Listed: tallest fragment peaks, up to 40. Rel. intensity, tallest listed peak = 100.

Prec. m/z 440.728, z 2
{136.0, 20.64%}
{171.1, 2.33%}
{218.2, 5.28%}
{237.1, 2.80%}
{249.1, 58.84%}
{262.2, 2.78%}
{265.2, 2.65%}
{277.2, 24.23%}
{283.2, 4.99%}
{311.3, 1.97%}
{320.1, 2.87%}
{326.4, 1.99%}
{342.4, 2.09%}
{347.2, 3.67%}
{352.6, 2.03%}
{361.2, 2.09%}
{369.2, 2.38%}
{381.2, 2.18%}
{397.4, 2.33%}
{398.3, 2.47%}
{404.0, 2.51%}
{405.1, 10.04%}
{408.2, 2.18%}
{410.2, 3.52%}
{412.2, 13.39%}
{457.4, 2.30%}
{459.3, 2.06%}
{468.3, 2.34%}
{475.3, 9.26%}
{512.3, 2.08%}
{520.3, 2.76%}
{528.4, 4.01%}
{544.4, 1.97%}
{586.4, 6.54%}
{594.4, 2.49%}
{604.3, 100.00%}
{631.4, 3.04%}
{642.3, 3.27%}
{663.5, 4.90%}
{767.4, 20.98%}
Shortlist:
* LYEQEAK [99%]
Molecular formula: C39H61N9O14
Calculated mass: 879.4338 Da
Matched intensity: 73%
Bonds covered: 5 of 6
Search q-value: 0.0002
Observed mass: 879.441 Da
Peak labels:
{136.0, 20.64%} immonium Y
{171.1, 2.33%} ?
{218.2, 5.28%} y2
{237.1, 2.80%} ?
{249.1, 58.84%} a2
{262.2, 2.78%} ?
{265.2, 2.65%} ?
{277.2, 24.23%} b2
{283.2, 4.99%} ?
{311.3, 1.97%} ?
{320.1, 2.87%} ?
{326.4, 1.99%} ?
{342.4, 2.09%} ?
{347.2, 3.67%} y3
{352.6, 2.03%} ?
{361.2, 2.09%} ?
{369.2, 2.38%} ?
{381.2, 2.18%} ?
{397.4, 2.33%} ?
{398.3, 2.47%} ?
{404.0, 2.51%} ?
{405.1, 10.04%} ?
{408.2, 2.18%} ?
{410.2, 3.52%} ?
{412.2, 13.39%} ?
{457.4, 2.30%} ?
{459.3, 2.06%} ?
{468.3, 2.34%} ?
{475.3, 9.26%} y4
{512.3, 2.08%} ?
{520.3, 2.76%} ?
{528.4, 4.01%} ?
{544.4, 1.97%} ?
{586.4, 6.54%} y5-H2O
{594.4, 2.49%} ?
{604.3, 100.00%} y5
{631.4, 3.04%} ?
{642.3, 3.27%} ?
{663.5, 4.90%} b5
{767.4, 20.98%} y6

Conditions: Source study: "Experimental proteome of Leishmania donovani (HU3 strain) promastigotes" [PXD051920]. Origin (species): Leishmania donovani. Deep proteome profiling of Leishmania donovani HU3 promastigotes used for proteogenomic re-annotation of the genome, including new protein-coding genes, N-terminal extensions and post-translational modifications. A single cultured sample was digested by different procedures (S-Trap or in-gel, trypsin or chymotrypsin) and analysed by LC-MS/MS; there are no experimental groups. Sample details: strain: HU3; material: promastigote cells; time: mid-logarithmic growth phase; medium: RPMI with 10% fetal bovine serum and hemin. Digestion: trypsin. Instrument for these spectra: LTQ Orbitrap Velos. Fragment tolerance: 0.5 m/z.